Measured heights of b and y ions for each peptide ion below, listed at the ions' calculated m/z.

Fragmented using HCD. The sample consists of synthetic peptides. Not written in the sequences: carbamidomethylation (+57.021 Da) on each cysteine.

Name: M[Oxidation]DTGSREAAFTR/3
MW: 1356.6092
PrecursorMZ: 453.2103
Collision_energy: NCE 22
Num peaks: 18
175.119 3 y1
212.121 5 y3²⁺
247.640 3 y4²⁺
263.070 32 b2
276.167 5 y2
364.117 5 b3
397.161 2 b7²⁺
423.235 21 y3
425.730 3 y7²⁺
432.679 5 b8²⁺
468.198 2 b9²⁺
469.246 10 y8²⁺
494.272 18 y4
497.757 66 y9²⁺
548.281 100 y10²⁺
565.309 5 y5
605.794 63 y11²⁺
694.352 2 y6

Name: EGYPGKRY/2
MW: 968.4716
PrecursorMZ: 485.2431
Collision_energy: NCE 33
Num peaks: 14
182.081 4 y1
187.071 13 b2
310.679 53 y5²⁺
338.182 3 y2
350.135 3 b3
392.211 8 y6²⁺
394.706 10 b7²⁺
420.722 3 y7²⁺
466.277 3 y3
523.299 25 y4
620.352 100 y5
783.415 3 y6
788.405 2 b7
840.436 4 y7

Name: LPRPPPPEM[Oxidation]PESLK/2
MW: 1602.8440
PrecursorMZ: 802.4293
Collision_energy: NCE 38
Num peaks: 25
147.113 62 y1
211.144 7 b2
260.197 28 y2
347.229 46 y3
367.245 81 b3
378.232 5 b7²⁺
442.753 21 b8²⁺
464.298 9 b4
476.271 8 y4
516.271 18 b9²⁺
561.351 7 b5
570.784 3 y10²⁺
573.324 43 y5
619.310 2 y11²⁺
629.318 3 b11²⁺
658.404 10 b6
720.360 3 y6
755.456 4 b7
884.499 100 b8
946.455 2 y8
1031.534 30 b9
1043.508 5 y9
1140.561 3 y10
1237.613 5 y11
1257.630 3 b11

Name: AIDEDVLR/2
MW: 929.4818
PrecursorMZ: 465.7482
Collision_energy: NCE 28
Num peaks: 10
175.119 4 y1
185.128 17 b2
288.203 2 y2
300.155 4 b3
387.271 8 y3
430.230 2 y7²⁺
502.298 10 y4
631.341 15 y5
746.368 100 y6
859.452 2 y7

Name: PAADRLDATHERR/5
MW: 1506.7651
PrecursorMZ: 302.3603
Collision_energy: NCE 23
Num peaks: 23
166.114 13 y2²⁺
169.097 7 b2
175.119 13 y1
199.779 12 y4³⁺
230.635 12 y3²⁺
233.461 3 y5³⁺
240.134 1 b3
256.135 13 b5²⁺
257.140 6 y6³⁺
299.164 83 y4²⁺
312.677 9 b6²⁺
331.220 5 y2
349.688 24 y5²⁺
355.161 1 b4
370.190 41 b7²⁺
385.207 41 y6²⁺
405.709 8 b8²⁺
423.553 60 y10³⁺
442.720 7 y7²⁺
447.232 100 y11³⁺
460.263 2 y3
499.262 2 y8²⁺
739.373 1 b7

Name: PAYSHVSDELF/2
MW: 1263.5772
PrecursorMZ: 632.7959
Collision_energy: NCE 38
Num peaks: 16
166.086 100 y1
169.097 37 b2
278.629 16 b5²⁺
279.170 19 y2
328.164 10 b6²⁺
332.160 10 b3
371.680 11 b7²⁺
419.193 9 b4
429.193 67 b8²⁺
493.714 21 b9²⁺
556.251 58 b5
655.320 28 b6
742.352 7 b7
857.379 23 b8
986.421 27 b9
1099.505 2 b10

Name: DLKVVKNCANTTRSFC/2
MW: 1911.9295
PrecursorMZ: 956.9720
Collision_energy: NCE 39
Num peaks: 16
179.048 24 y1
229.118 13 b2
326.117 5 y2
357.213 23 b3
456.282 100 b4
555.350 11 b5
569.250 10 y4
670.298 14 y5
771.345 14 y6
885.388 18 y7
956.425 28 y8
1116.456 37 y9
1230.499 64 y10
1358.594 67 y11
1457.662 49 y12
1556.731 24 y13